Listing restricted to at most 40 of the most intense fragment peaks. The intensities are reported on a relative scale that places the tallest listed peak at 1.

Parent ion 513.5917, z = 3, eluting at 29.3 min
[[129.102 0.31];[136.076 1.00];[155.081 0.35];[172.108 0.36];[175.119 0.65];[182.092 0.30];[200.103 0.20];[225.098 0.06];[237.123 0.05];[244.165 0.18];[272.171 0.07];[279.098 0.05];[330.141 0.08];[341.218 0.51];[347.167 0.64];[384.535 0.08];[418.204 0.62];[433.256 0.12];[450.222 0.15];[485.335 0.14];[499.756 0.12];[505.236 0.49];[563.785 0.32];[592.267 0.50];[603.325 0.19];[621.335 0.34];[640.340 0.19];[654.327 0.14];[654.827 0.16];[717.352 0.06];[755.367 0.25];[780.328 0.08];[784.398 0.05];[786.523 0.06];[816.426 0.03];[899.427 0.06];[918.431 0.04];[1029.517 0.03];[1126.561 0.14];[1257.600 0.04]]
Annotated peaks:
244.17	y2
341.22	y3
640.34	y6
755.37	y7
918.43	y8
433.26	b3
621.34	b5
784.40	b6
899.43	b7
129.10	y1-H2O
603.33	b5-H2O
136.08	immonium Y
Best candidate: RYLSTYDGQNPPK
Probability: 99%
Molecular formula: C68H103N19O22
Theoretical neutral mass: 1537.7525 Da
Error: +0.5 ppm
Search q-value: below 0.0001
Protein's organism: Mus musculus
Neutral mass: 1537.753 Da
Order not fixed by the main ion series: R1-L3, S4-T5, G8-N10, P12-K13

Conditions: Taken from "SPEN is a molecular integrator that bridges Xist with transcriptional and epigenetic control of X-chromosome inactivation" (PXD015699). organism=Mus musculus. The sample: material: nuclear extract; extract: GFP-trap immunoprecipitate. The protease used was trypsin. The peptide ions were fragmented by HCD; the mass spectrometer was Q Exactive HF-X.